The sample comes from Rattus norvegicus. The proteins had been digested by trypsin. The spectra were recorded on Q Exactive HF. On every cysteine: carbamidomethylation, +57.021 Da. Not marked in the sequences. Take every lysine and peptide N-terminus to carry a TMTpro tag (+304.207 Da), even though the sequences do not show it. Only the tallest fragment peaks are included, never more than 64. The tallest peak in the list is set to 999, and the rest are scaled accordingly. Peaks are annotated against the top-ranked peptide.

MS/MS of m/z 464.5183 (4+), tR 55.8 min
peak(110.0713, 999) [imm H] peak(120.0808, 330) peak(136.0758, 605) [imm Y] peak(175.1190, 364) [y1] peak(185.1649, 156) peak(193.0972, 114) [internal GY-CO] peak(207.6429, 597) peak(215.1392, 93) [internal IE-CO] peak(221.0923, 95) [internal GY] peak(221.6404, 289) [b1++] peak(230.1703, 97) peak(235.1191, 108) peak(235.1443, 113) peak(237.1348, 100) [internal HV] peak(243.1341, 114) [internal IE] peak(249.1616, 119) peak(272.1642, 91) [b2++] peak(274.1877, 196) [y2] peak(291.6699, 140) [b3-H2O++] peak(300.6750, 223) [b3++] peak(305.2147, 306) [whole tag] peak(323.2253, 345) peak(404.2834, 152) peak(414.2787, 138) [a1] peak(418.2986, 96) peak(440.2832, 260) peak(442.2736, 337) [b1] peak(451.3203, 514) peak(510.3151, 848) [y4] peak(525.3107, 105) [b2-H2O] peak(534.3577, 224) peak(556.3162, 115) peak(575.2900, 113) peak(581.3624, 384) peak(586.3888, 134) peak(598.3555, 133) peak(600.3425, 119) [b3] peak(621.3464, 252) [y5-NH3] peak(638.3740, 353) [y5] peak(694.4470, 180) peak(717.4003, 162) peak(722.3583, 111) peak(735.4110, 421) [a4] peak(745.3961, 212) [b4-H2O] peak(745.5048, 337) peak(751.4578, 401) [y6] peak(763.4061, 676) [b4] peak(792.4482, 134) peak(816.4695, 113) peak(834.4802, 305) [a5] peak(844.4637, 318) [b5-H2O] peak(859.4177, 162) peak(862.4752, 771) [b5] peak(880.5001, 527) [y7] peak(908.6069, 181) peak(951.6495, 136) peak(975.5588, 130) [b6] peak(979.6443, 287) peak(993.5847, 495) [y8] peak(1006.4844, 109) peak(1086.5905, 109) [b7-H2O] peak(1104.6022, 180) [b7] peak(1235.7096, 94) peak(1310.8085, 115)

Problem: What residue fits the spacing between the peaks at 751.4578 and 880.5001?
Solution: The difference is 129.0423, which corresponds to glutamate (E), residue mass 129.0426.

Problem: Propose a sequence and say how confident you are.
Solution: HTGYVIELQHVVR
Estimated confidence: 0.99

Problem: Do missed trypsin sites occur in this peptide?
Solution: No, none.

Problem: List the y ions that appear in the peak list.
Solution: y1, y2, y4, y5, y6, y7 and y8.